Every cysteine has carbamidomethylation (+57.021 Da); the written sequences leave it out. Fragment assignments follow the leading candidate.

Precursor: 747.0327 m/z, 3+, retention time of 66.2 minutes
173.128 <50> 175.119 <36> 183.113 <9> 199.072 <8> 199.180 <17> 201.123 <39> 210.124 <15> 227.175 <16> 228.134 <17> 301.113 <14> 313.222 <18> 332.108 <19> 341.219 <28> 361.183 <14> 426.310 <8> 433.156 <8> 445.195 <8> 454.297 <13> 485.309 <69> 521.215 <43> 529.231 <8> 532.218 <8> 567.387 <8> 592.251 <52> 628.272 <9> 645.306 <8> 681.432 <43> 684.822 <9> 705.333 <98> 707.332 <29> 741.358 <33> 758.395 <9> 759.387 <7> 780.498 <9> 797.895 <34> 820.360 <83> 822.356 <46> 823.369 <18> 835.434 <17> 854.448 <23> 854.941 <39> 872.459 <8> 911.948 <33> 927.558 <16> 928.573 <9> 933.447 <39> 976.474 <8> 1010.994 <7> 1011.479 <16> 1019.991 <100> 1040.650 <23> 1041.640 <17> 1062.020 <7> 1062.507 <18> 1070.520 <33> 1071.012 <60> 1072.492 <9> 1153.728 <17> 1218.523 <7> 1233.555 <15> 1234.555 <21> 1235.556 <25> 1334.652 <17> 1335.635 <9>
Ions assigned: 1019.991 -> y18²⁺; 705.333 -> y6; 820.360 -> y7; 592.251 -> y5; 173.128 -> a2; 521.215 -> y4; 933.447 -> y8; 201.123 -> b2; 175.119 -> y1; 797.895 -> y14²⁺; 1070.520 -> y19²⁺; 911.948 -> y16²⁺; 741.358 -> y13²⁺; 854.448 -> y15²⁺; 332.108 -> int. SED; 199.180 -> int. LI-CO; 1011.479 -> y18-NH3²⁺; 227.175 -> int. LI; 361.183 -> y3; 628.272 -> y11²⁺; 758.395 -> b7; 183.113 -> b2-H2O; 684.822 -> y12²⁺; 445.195 -> int. SEDL; 532.218 -> b5; 976.474 -> y17²⁺; 645.306 -> b6; 433.156 -> int. TSED; 1010.994 -> y18-H2O²⁺
Hits:
1. VTSEDLILIGNELDLACGER with a sodium ion in place of a proton (+21.982 Da); the site is not settled: probable
Protein's organism: Homo sapiens
Observed mass: 2238.076 Da

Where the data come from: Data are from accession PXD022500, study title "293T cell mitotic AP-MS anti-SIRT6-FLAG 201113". Species of origin: Homo sapiens. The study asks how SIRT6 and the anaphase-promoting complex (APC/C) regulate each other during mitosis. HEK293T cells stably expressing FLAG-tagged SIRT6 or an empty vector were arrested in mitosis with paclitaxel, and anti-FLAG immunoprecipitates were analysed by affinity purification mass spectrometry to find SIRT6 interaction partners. Conditions of this sample: strain: HEK293T; material: cells; treatment: paclitaxel (mitotic arrest); time: mitosis; medium: DMEM with 10% fetal bovine serum; extract: anti-FLAG immunoprecipitation, in-gel digest. The digestion used trypsin. Mass spectrometer: Q Exactive HF. Fragmentation method: HCD.